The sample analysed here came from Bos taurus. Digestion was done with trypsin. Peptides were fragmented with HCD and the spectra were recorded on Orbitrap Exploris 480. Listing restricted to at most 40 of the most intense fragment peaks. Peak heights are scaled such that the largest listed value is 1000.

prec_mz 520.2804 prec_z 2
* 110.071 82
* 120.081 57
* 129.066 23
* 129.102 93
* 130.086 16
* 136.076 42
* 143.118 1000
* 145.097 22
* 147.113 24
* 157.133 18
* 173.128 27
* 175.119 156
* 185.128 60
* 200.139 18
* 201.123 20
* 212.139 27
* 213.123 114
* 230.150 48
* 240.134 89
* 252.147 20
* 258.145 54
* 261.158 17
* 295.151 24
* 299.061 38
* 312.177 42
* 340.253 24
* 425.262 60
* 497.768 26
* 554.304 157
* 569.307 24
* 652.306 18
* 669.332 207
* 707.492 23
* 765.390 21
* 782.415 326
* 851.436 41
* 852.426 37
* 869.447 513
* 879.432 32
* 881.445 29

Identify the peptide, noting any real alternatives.
(+57.02)-LSLDELHR [85%]

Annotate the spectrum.
175.119 y1 +R; 312.177 y2 +H; 425.262 y3 +L; 554.304 y4 +E; 669.332 y5 +D; 782.415 y6 +L; 869.447 y7 +S; 258.145 b2 +(+57.02)-LS; 295.151 y2-NH3; 652.306 y5-NH3; 765.390 y6-NH3; 851.436 y7-H2O; 852.426 y7-NH3; 240.134 b2-H2O; 143.118 a1; 230.150 a2; 173.128 int SL-CO; 201.123 int SL; 110.071 imm H